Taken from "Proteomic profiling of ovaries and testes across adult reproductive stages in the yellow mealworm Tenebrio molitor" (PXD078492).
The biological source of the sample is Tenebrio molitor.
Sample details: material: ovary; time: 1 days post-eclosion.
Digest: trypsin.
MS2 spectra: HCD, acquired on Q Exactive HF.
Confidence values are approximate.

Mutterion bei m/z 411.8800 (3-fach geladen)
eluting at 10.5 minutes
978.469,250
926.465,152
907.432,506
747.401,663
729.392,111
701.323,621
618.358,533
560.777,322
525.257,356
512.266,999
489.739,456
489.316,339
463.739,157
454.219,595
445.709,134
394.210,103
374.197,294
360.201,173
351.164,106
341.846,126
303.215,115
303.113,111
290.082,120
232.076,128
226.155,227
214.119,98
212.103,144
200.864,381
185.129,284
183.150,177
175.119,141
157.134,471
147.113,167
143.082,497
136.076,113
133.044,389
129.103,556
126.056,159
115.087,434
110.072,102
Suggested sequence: IAAAC(cam)EESVRK (confidence 99%)
Mods: carbamidomethylation on C5 | Share of listed intensity explained: 65% | Cleavages seen: 9 of 10 | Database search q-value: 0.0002 | Protein's organism: Tenebrio molitor
Peak annotations:
| m/z | ion |
|---|---|
| 147.113 | y1+ +K |
| 303.215 | y2+ +R |
| 489.316 | y4+ +SV |
| 618.358 | y5+ +E |
| 747.401 | y6+ +E |
| 907.432 | y7+ +C(cam) |
| 454.219 | y7++ |
| 978.469 | y8+ +A |
| 489.739 | y8++ |
| 525.257 | y9++ +A |
| 560.777 | y10++ +A |
| 185.129 | b2+ +IA |
| 129.103 | y1-H2O+ |
| 729.392 | y6-H2O+ |
| 445.709 | y7-NH3++ |
| 157.134 | a2+ |
| 115.087 | int. AA-CO |
| 143.082 | int. AA |
| 214.119 | int. AAA |
| 232.076 | int. AC(cam) |
| 290.082 | int. C(cam)E |
| 303.113 | int. AAC(cam) |
| 133.044 | imm C(cam) |